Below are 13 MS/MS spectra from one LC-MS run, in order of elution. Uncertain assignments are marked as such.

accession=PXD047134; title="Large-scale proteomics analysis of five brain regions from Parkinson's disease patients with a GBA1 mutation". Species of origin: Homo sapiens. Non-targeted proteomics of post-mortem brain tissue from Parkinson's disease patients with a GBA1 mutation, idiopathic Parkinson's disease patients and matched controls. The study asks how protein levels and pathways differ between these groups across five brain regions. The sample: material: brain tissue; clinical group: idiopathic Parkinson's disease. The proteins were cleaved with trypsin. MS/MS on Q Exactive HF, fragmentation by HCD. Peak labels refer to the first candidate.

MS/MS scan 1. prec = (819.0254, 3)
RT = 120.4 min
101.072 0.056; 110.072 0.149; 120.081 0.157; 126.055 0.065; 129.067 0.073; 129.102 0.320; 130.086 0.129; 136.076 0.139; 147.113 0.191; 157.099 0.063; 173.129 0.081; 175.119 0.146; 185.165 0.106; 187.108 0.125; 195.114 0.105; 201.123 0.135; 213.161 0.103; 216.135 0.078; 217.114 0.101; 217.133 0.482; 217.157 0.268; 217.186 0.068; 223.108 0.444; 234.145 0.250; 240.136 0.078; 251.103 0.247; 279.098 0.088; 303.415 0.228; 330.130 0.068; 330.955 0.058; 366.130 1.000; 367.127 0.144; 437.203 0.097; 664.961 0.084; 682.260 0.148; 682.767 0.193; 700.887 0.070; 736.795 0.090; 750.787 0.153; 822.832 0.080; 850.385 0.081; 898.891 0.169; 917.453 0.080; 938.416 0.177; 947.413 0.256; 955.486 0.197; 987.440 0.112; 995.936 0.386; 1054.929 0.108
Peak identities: 147.113 is y1 +K | 234.145 is y2 +S | 955.486 is y8 | 898.891 is y15^2+ | 947.413 is y16^2+ +P | 995.936 is y17^2+ +P | 251.103 is b2 +SY | 366.130 is b3 +D | 750.787 is b13^2+ | 1054.929 is b18^2+ | 129.102 is y1-H2O | 130.086 is y1-NH3 | 216.135 is y2-H2O | 938.416 is y16-H2O^2+ | 223.108 is a2 | 173.129 is int(IS-CO) | 195.114 is int(PP) | 201.123 is int(IS) | 279.098 is int(YD) | 110.072 is immonium H | 120.081 is immonium F | 136.076 is immonium Y
Peptide candidates:
1. SYDVPPPPMEPDHPFYSNISK and a calcium ion in place of two protons (+37.947 Da), position not fixed by the fragments (confidence 0.40)

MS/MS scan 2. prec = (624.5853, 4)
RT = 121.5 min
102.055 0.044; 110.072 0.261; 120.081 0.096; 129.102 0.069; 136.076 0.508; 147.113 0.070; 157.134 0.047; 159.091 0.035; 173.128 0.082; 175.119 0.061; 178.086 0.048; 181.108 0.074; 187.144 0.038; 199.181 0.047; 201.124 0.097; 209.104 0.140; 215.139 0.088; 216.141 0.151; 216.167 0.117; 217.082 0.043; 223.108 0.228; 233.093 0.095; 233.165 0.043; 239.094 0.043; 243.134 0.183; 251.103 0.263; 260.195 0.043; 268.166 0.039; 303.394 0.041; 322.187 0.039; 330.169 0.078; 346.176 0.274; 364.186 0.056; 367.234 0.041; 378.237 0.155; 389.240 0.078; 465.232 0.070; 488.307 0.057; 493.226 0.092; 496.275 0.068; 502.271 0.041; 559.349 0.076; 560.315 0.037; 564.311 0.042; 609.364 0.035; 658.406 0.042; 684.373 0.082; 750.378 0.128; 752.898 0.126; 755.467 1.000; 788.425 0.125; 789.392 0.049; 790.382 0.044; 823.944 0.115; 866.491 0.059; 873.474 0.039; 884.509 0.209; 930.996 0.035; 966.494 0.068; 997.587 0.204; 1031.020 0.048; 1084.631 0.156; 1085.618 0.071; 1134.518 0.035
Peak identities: 175.119 is y1 +R | 684.373 is y12^2+ | 752.898 is y13^2+ +H | 502.271 is y13^3+ | 788.425 is y14^2+ +A | 823.944 is y15^2+ +A | 873.474 is y16^2+ +V | 930.996 is y17^2+ +D | 966.494 is y18^2+ +A | 1031.020 is y19^2+ +E | 209.104 is b2 +HA | 322.187 is b3 +L | 564.311 is b5 +LE | 750.378 is b7 +AD | 181.108 is a2 | 102.055 is immonium E | 110.072 is immonium H
Peptide candidates:
1. HALLEADVAAHQDRID(-h2o)GITIQAR (confidence 0.35)
2. HALLEADVAAHQD(-h2o)RIDGITIQAR (confidence 0.30)
3. HALLEADVAAHQDRIDGIT(-h2o)IQAR (confidence 0.15)

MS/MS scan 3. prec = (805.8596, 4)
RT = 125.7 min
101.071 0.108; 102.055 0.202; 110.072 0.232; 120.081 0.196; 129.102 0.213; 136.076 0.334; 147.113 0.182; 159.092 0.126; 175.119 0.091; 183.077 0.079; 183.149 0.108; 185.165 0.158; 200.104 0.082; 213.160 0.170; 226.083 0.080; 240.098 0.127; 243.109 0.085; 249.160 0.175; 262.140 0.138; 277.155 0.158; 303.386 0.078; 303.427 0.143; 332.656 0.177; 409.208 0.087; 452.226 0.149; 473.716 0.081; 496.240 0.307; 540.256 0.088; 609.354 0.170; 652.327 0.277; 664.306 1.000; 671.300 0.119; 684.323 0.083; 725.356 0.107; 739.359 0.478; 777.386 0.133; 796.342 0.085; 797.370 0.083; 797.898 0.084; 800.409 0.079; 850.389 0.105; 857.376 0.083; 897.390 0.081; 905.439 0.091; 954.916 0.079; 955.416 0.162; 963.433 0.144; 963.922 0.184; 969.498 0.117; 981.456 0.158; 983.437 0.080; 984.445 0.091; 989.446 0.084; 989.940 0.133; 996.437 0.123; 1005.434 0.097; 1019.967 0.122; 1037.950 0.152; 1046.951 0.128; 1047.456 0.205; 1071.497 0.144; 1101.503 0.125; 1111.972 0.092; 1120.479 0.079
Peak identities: 147.113 is y1 +K | 262.140 is y2 +D | 409.208 is y3 +F | 496.240 is y4 +S | 652.327 is y6 +GV | 739.359 is y7 +S | 981.456 is y9 +NQ | 540.256 is b5 | 671.300 is b6 +M | 857.376 is b7 +W | 797.370 is b13^2+ | 897.390 is b15^2+ +EA | 954.916 is b16^2+ +D | 1005.434 is b17^2+ +T | 1120.479 is b19^2+ +TE | 129.102 is y1-H2O | 850.389 is y8-NH3 | 996.437 is b17-H2O^2+ | 1046.951 is b18-H2O^2+ | 1047.456 is b18-NH3^2+ | 1111.972 is b19-NH3^2+ | 101.071 is immonium Q | 102.055 is immonium E | 110.072 is immonium H | 120.081 is immonium F | 159.092 is immonium W | 955.416 is b16^2+ iso1
Peptide candidates:
1. MTVAHMWFD(-h2o)NQIHEADTTENQSGVSFDK (confidence 0.55)
2. MTVAHMWFDNQIHE(-h2o)ADTTENQSGVSFDK (confidence 0.10)
3. MTVAHMWFDNQIHEAD(-h2o)TTENQSGVSFDK (confidence 0.10)

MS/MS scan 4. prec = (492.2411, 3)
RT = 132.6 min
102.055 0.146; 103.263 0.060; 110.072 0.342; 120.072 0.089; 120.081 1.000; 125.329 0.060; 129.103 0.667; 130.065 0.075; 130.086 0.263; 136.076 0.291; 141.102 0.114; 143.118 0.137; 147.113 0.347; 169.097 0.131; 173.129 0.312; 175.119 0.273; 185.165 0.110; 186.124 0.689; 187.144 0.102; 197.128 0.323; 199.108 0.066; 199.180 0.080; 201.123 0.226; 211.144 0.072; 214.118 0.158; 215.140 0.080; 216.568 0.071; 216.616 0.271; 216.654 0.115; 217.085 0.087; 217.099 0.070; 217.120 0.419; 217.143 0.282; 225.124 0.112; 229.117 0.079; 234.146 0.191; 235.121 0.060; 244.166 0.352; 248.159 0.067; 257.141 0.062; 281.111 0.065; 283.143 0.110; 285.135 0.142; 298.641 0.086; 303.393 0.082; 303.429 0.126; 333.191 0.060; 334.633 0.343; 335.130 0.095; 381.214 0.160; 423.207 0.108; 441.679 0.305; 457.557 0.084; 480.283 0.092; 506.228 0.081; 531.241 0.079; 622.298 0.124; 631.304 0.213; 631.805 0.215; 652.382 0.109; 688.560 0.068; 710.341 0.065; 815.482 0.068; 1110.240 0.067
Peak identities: 147.113 is y1 +K | 234.146 is y2 +S | 381.214 is y3 +F | 480.283 is y4 +V | 423.207 is y7^2+ +VD(ca)I | 531.241 is y9^2+ +TD | 631.304 is y11^2+ +TV | 214.118 is b2 +NV | 129.103 is y1-H2O | 130.086 is y1-NH3 | 217.120 is y2-NH3 | 622.298 is y11-H2O^2+ | 186.124 is a2 | 120.081 is immonium F | 631.805 is y11^2+ iso1
Peptide candidates:
1. NVTVTDVDIVFSK with a calcium ion in place of two protons (+37.947 Da); the site is not settled (confidence 0.90)

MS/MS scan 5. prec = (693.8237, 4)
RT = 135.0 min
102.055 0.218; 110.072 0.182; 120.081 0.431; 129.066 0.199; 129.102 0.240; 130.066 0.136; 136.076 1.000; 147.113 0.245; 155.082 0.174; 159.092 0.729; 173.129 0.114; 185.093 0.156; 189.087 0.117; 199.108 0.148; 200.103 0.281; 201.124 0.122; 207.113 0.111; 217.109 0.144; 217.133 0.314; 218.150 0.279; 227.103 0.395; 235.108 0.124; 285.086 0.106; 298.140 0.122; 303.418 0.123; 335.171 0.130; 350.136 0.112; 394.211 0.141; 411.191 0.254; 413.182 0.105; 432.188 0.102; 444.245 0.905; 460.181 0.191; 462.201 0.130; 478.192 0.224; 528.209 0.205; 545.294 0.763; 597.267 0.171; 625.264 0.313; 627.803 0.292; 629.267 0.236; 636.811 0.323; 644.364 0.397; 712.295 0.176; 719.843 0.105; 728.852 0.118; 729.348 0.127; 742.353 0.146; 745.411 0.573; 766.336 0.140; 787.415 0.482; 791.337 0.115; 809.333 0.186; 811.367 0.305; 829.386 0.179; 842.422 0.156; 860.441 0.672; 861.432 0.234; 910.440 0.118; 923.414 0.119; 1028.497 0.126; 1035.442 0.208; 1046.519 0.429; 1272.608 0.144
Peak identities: 147.113 is y1 +K | 787.415 is y7 | 394.211 is y7^2+ | 766.336 is y13^2+ | 235.108 is b2 +AY | 629.267 is b5 +HEQ | 742.353 is b6 +L | 829.386 is b7 +S | 728.852 is b13^2+ | 129.102 is y1-H2O | 811.367 is b7-H2O | 910.440 is b8-H2O | 207.113 is a2 | 102.055 is immonium E | 110.072 is immonium H | 120.081 is immonium F | 136.076 is immonium Y | 729.348 is b13^2+ iso1
Peptide candidates:
1. AYHEQLSVAEITNAC(cam)FEPANQMVK with a sodium ion in place of a proton (+21.982 Da); the site is not settled (confidence 0.40)

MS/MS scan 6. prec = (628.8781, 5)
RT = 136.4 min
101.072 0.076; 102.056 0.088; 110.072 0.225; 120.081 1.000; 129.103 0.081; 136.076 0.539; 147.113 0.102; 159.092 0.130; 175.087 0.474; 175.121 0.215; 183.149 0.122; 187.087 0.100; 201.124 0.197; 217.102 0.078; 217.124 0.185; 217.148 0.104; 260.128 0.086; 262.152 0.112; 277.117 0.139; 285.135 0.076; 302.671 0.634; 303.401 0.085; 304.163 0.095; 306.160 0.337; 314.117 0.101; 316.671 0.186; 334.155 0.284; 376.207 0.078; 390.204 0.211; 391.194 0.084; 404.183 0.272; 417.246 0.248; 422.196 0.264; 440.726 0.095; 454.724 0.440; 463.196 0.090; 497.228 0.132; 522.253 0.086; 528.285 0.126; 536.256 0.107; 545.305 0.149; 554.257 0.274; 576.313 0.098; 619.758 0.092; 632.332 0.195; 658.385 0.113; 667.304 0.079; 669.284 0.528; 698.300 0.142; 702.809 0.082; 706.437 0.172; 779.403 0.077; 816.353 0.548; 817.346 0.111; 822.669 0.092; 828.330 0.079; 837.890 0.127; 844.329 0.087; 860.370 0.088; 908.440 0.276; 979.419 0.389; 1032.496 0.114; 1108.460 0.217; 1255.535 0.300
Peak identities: 175.121 is y1 +R | 304.163 is y2 +E | 417.246 is y3 +L | 545.305 is y4 +Q | 658.385 is y5 +L | 1032.496 is y9 | 837.890 is y15^2+ | 822.669 is y22^3+ | 860.370 is y23^3+ +I | 334.155 is b2 +FW | 463.196 is b3 +E | 619.758 is b10^2+ | 828.330 is b22^3+ | 528.285 is y4-NH3 | 306.160 is a2 | 101.072 is immonium Q | 102.056 is immonium E | 110.072 is immonium H | 120.081 is immonium F | 136.076 is immonium Y | 159.092 is immonium W
Peptide candidates:
1. FWEVISDEHGIDPTGSYHGDSDLQLER plus a potassium ion in place of a proton (+37.956 Da), site not determined (confidence 0.40)

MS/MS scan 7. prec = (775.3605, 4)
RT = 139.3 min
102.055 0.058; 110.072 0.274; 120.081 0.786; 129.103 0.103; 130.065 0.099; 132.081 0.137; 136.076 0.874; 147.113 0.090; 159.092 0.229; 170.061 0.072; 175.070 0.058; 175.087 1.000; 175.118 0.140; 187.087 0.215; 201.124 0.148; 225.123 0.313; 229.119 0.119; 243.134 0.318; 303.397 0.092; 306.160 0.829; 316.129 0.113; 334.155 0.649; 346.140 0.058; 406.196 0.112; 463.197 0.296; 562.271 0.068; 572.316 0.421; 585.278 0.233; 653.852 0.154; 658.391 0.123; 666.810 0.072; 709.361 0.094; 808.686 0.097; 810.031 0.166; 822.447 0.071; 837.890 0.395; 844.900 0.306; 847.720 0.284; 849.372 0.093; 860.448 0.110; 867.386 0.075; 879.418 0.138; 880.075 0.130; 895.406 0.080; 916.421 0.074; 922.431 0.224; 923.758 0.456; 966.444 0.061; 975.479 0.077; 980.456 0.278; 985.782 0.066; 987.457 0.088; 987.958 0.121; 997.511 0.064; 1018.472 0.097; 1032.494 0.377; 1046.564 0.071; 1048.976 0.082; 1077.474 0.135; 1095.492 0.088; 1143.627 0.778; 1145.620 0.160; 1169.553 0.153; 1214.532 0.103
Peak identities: 175.118 is y1 +R | 658.391 is y5 | 860.448 is y7 +SD | 975.479 is y8 +D | 1032.494 is y9 +G | 1169.553 is y10 +H | 585.278 is y10^2+ | 666.810 is y11^2+ +Y | 844.900 is y15^2+ | 987.457 is y18^2+ +GID | 808.686 is y22^3+ | 879.418 is y24^3+ +VI | 922.431 is y25^3+ +E | 334.155 is b2 +FW | 463.197 is b3 +E | 562.271 is b4 +V | 306.160 is a2 | 201.124 is int(IS) | 225.123 is int(LE-H2O) | 229.119 is int(EV) | 243.134 is int(LE) | 316.129 is int(WE) | 102.055 is immonium E | 110.072 is immonium H | 120.081 is immonium F | 136.076 is immonium Y | 159.092 is immonium W | 987.958 is y18^2+ iso1
Peptide candidates:
1. FWEVISD(-h2o)EHGIDPTGTYHGDSDLQLER (confidence 0.50)
2. FWEVISDE(-h2o)HGIDPTGTYHGDSDLQLER (confidence 0.15)
3. FWEVIS(-h2o)DEHGIDPTGTYHGDSDLQLER (confidence 0.15)
4. FWEVISDEHGID(-h2o)PTGTYHGDSDLQLER (confidence 0.10)

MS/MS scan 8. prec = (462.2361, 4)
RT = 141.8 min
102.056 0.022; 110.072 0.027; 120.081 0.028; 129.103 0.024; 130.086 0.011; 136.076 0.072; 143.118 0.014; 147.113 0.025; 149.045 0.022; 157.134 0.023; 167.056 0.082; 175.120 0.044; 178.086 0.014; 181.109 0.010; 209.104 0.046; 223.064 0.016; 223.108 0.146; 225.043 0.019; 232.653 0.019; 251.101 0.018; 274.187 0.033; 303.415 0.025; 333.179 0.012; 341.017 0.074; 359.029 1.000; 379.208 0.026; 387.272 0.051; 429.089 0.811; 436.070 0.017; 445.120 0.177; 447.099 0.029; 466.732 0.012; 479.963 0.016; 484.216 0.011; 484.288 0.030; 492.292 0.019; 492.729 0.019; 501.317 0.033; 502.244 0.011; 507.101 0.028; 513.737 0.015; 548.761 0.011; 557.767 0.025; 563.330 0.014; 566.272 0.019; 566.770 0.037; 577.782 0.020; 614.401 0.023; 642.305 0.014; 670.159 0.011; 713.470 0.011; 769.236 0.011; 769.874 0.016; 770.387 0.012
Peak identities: 147.113 is y1 +K | 492.729 is y9^2+ | 577.782 is y11^2+ +GL | 642.305 is y12^2+ +E | 769.874 is y15^2+ +ALA | 379.208 is b4 | 492.292 is b5 +L | 563.330 is b6 +A | 129.103 is y1-H2O | 130.086 is y1-NH3 | 143.118 is a2 | 102.056 is immonium E | 110.072 is immonium H
Peptide candidates:
1. VAHALAEGLGVIAC(cam)IGEK plus a calcium ion in place of two protons (+37.947 Da), site not determined (confidence 0.40)

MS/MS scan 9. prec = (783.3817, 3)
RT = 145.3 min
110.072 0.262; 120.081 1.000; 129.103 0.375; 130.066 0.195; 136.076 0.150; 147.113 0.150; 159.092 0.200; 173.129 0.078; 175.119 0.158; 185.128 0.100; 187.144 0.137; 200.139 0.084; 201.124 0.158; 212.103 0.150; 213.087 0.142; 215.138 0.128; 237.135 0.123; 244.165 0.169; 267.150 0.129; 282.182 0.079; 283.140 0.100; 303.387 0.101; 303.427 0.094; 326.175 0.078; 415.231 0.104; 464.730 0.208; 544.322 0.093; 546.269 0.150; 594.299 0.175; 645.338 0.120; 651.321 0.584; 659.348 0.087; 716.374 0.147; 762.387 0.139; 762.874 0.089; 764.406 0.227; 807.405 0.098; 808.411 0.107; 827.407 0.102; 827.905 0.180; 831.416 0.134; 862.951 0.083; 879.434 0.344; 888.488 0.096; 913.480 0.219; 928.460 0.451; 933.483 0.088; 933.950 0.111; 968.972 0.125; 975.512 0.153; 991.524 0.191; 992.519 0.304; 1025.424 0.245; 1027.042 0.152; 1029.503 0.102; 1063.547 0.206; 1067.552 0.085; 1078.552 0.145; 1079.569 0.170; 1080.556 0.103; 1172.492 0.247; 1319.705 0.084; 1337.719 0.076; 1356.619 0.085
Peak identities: 175.119 is y1 +R | 594.299 is y5 | 651.321 is y6 +G | 764.406 is y7 +L | 879.434 is y8 +D | 992.519 is y9 +L | 1063.547 is y10 +A | 1025.424 is b10 | 1172.492 is b11 +F | 1356.619 is b13 +LA | 120.081 is immonium F
Peptide candidates:
1. RTPD(-h2o)GTENGDFLALDLGGTNFR (confidence 0.10)
2. RTPDGTENGD(-h2o)FLALDLGGTNFR (confidence 0.10)
3. RTPDGT(-h2o)ENGDFLALDLGGTNFR (confidence 0.05)
4. RT(-h2o)PDGTENGDFLALDLGGTNFR (confidence 0.05)

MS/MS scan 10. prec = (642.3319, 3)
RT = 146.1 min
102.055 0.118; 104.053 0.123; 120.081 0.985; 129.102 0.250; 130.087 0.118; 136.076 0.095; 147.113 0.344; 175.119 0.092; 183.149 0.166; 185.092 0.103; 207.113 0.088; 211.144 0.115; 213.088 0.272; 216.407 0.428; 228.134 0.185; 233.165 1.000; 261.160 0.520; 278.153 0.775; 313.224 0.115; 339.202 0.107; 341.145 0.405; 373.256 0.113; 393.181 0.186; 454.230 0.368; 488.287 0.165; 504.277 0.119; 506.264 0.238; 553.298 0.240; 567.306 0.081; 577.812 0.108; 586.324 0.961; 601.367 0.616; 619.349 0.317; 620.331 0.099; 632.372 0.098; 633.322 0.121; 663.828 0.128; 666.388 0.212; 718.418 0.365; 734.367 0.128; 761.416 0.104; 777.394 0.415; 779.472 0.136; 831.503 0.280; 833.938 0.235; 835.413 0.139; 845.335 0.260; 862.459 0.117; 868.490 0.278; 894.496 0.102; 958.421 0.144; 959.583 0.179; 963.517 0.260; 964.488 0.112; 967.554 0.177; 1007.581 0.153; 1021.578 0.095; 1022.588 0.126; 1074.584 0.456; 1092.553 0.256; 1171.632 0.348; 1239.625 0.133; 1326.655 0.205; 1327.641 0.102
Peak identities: 175.119 is y1 +R | 373.256 is y3 +VV | 488.287 is y4 +D | 601.367 is y5 +L | 868.490 is y8 +D(-h2o)AV | 967.554 is y9 +V | 845.335 is b8 | 958.421 is b9 +L | 102.055 is immonium E | 136.076 is immonium Y
Peptide candidates:
1. GHYTEGAELVD(-h2o)AVLDVVR (confidence 0.40)

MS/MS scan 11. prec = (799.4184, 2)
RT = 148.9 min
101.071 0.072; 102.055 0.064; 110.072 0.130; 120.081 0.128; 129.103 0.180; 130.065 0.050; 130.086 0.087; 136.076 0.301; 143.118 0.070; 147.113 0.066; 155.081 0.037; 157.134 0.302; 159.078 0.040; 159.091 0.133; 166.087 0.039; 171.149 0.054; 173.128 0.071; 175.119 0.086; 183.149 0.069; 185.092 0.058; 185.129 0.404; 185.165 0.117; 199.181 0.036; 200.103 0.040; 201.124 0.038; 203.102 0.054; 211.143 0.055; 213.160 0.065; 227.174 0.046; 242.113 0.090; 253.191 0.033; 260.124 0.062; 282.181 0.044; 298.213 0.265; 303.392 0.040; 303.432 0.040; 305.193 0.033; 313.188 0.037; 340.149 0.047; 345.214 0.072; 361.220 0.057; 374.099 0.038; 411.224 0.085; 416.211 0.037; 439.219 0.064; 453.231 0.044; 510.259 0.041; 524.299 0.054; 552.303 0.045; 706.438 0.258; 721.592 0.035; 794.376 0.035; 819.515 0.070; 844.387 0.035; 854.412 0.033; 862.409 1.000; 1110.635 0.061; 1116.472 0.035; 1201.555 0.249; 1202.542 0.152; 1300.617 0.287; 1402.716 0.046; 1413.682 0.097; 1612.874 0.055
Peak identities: 175.119 is y1 +R | 361.220 is y3 +SV | 862.409 is y8 | 1201.555 is y11 +D(-h2o)LE | 1300.617 is y12 +V | 185.129 is b2 +AI | 298.213 is b3 +L | 157.134 is a2 | 155.081 is int(PG) | 159.078 is int(GT) | 185.165 is int(LV-CO) | 199.181 is int(IL-CO) | 213.160 is int(LV) | 227.174 is int(IL) | 340.149 is int(D(-h2o)LE) | 439.219 is int(VD(-h2o)LE) | 102.055 is immonium E
Peptide candidates:
1. AILVD(-h2o)LEPGTMDSVR (confidence 0.30)
2. AILVDLE(-h2o)PGTMDSVR (confidence 0.10)

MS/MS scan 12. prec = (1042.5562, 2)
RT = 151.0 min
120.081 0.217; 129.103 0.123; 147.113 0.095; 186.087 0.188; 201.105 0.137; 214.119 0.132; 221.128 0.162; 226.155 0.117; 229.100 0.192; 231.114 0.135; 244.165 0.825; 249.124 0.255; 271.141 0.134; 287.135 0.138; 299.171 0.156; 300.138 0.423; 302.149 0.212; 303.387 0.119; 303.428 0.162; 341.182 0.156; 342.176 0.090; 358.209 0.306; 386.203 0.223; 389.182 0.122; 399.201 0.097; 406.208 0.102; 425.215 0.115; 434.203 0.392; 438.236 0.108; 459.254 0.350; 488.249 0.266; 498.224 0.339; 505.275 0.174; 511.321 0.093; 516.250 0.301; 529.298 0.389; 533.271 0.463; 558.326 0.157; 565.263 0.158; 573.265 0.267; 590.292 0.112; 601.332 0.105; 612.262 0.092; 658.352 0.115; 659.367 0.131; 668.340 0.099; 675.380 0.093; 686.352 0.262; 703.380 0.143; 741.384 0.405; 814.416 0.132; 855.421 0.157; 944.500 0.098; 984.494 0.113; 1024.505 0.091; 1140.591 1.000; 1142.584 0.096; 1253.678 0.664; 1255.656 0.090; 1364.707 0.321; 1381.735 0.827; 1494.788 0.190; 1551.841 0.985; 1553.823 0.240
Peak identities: 147.113 is y1 +K | 244.165 is y2 +P | 358.209 is y3 +N | 459.254 is y4 +T | 558.326 is y5 +V | 659.367 is y6 +T | 984.494 is y9 +D(-h2o)DL | 1140.591 is y11 +VG | 1253.678 is y12 +I | 1381.735 is y13 +Q | 1551.841 is y15 +GI | 249.124 is b2 +FT | 434.203 is b4 +AN | 533.271 is b5 +V | 590.292 is b6 +G | 703.380 is b7 +I | 129.103 is y1-H2O | 226.155 is y2-H2O | 341.182 is y3-NH3 | 1024.505 is y10-NH3 | 1364.707 is y13-NH3 | 231.114 is b2-H2O | 302.149 is b3-H2O | 516.250 is b5-NH3 | 573.265 is b6-NH3 | 686.352 is b7-NH3 | 814.416 is b8-NH3 | 221.128 is a2 | 406.208 is a4 | 505.275 is a5 | 675.380 is a7 | 186.087 is int(AN) | 214.119 is int(NV) | 271.141 is int(NVG) | 287.135 is int(TAN) | 299.171 is int(GIQ) | 342.176 is int(ANVG) | 386.203 is int(TANV) | 120.081 is immonium F
Peptide candidates:
1. FTANVGIQIVGD(-h2o)DLTVTNPK (confidence 0.45)
2. FTANVGIQIVGDD(-h2o)LTVTNPK (confidence 0.45)

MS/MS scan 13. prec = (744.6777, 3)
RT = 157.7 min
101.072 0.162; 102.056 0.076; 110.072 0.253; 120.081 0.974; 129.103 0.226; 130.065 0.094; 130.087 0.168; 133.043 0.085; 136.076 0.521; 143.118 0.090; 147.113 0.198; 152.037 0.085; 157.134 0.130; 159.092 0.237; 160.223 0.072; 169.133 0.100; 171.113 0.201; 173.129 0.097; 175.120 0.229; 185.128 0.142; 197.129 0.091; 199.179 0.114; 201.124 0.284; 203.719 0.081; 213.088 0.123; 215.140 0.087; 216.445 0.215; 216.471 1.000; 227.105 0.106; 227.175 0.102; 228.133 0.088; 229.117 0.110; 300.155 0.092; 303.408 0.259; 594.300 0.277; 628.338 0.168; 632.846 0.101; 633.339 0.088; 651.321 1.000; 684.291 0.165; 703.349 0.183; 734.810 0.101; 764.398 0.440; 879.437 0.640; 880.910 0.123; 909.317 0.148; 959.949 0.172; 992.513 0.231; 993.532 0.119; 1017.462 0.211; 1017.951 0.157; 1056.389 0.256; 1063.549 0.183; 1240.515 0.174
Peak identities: 175.120 is y1 +R | 594.300 is y5 | 651.321 is y6 +G | 764.398 is y7 +L | 879.437 is y8 +D | 992.513 is y9 +L | 1063.549 is y10 +A | 880.910 is y16^2+ | 959.949 is y18^2+ +GT | 1017.462 is y19^2+ +D | 909.317 is b9 | 1056.389 is b10 +F | 1240.515 is b12 +LA | 171.113 is a2 | 157.134 is int(LA-CO) | 185.128 is int(LA) | 201.124 is int(LD-CO) | 213.088 is int(PD) | 228.133 is int(LGG) | 229.117 is int(LD) | 300.155 is int(ALD) | 120.081 is immonium F
Peptide candidates:
1. TPDGTENGDFLALDLGGTNFR, carrying a sodium ion in place of a proton (+21.982 Da) at an undetermined site (confidence 0.90)